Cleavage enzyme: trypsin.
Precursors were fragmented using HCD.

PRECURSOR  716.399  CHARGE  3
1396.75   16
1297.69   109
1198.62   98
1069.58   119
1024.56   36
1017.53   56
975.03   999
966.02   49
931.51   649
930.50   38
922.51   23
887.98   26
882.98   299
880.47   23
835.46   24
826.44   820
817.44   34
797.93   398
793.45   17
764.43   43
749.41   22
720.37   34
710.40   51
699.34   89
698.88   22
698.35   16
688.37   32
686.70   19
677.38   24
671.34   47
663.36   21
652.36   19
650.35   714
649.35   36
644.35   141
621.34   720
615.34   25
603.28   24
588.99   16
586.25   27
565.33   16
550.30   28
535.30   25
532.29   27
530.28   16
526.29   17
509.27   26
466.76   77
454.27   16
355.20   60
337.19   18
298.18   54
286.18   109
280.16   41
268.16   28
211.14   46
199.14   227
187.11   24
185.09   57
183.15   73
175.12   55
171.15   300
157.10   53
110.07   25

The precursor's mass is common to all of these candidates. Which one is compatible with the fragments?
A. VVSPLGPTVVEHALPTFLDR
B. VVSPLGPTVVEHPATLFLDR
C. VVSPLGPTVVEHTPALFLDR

Candidate B, VVSPLGPTVVEHPATLFLDR.

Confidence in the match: 0.99
Annotated peaks: 110.07 is immonium H; 157.10 is int. SP-CO; 171.15 is a2+; 175.12 is y1+; 183.15 is int. PL-CO; 185.09 is int. SP; 187.11 is int. VS; 199.14 is b2+; 211.14 is int. PL; 268.16 is b3-H2O+; 280.16 is int. SPL-H2O; 286.18 is b3+; 298.18 is int. SPL; 355.20 is int. SPLG; 466.76 is y8++; 526.29 is y9-H2O++; 532.29 is y4-H2O+; 535.30 is y9++; 550.30 is y4+; 621.34 is y17+++; 649.35 is y11++; 650.35 is y18+++; 698.88 is y12++; 710.40 is parent-H2O+++; 749.41 is y13++; 764.43 is y6+; 797.93 is y14++; 817.44 is y15-H2O++; 826.44 is y15++; 835.46 is y7+; 882.98 is y16++; 922.51 is y17-H2O++; 931.51 is y17++; 966.02 is y18-H2O++; 975.03 is y18++; 1024.56 is y19++; 1069.58 is y9+; 1198.62 is y10+; 1297.69 is y11+; 1396.75 is y12+